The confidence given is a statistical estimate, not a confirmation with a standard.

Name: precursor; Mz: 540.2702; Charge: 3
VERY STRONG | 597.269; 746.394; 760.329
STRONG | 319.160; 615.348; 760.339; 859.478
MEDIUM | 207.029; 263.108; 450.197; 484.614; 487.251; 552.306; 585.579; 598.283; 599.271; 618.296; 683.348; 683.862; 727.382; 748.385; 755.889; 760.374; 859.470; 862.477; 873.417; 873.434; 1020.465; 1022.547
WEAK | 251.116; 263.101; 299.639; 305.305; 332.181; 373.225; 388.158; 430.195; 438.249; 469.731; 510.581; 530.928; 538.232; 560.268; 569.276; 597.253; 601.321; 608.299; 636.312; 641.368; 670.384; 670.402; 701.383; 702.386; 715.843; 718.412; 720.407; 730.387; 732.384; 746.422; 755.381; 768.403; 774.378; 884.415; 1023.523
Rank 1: KPIEFMIYFMDGK
Conf.: 99%
PTMs: none
Molecular formula: C77H115N15O19S2
Calculated monoisotopic mass: 1617.7935 Da
Precursor mass error: -2.9 ppm
Matched intensity: 45%
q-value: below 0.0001
From protein: Aminopeptidase N (D1632_13225, A0A3M7L965)
Location: 592-604
Taxon: Chryseobacterium nematophagum
Precursor neutral mass: 1617.789 Da
Stretches of unproven order: K1-F5, D11-K13
Peak identities: 319.160 y3 | 450.197 y4 | 597.269 y5 | 760.329 y6 | 873.417 y7 | 615.348 b5 | 746.394 b6 | 859.478 b7 | 1022.547 b8 | 487.251 internal-PIEF | 618.296 internal-PIEFM

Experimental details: Source organism: Chryseobacterium nematophagum. Sample details: material: culture supernatant (secreted proteins); genotype: wild type; time: overnight culture; extract: TCA precipitation. Digestion: trypsin. Acquisition instrument: timsTOF HT.